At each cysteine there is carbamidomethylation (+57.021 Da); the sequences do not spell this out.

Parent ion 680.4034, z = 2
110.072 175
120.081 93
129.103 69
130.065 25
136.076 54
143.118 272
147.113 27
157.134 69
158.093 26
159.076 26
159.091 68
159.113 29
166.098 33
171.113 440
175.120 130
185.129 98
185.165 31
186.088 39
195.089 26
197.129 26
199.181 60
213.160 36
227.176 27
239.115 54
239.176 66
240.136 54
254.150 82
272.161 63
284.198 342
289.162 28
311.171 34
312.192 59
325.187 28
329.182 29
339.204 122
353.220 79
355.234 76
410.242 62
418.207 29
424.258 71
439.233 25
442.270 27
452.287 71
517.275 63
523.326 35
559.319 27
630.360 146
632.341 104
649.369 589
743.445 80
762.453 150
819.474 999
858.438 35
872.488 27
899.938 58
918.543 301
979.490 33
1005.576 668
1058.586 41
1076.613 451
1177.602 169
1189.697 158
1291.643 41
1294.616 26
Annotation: 175.120 [y1], 439.233 [y3], 649.369 [y5], 762.453 [y6], 819.474 [y7], 410.242 [y7++], 918.543 [y8], 1005.576 [y9], 1076.613 [y10], 1189.697 [y11], 171.113 [b2], 284.198 [b3], 355.234 [b4], 442.270 [b5], 158.093 [y1-NH3], 632.341 [y5-NH3], 424.258 [b5-H2O], 523.326 [b6-H2O], 143.118 [a2], 157.134 [internal LA-CO], 159.076 [internal AS], 185.129 [internal LA], 185.165 [internal VL-CO], 213.160 [internal VL], 254.150 [internal LAS-H2O], 272.161 [internal LAS], 312.192 [internal PLT], 136.076 [immonium Y]
Interpretation: AVLASVGLPLTYR
How sure: 0.99
Modifications: none
Elemental formula: C63H106N16O17
Calculated mass: 1358.7922 Da
Error: +0.0 ppm
Matched intensity: 73%
Bond coverage: 9 of 12
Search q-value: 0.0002
Protein: 3-dehydroquinate synthase (aroB1, A0ABY3ZCV8)
Position in protein: 298-310
Species: Streptomyces rimosus

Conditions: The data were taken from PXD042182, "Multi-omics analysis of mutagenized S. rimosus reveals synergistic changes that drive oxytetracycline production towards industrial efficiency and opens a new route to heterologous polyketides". organism=Streptomyces rimosus subsp. rimosus. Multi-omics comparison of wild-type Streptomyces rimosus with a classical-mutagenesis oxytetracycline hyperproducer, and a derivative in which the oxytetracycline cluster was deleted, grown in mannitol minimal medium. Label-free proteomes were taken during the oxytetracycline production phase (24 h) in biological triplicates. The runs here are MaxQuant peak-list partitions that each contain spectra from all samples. Experimental condition: material: cells. Cleaved with trypsin. Which instrument? Q Exactive HF. Fragment peaks have been charge-reduced to 1+ wherever their charge could be determined.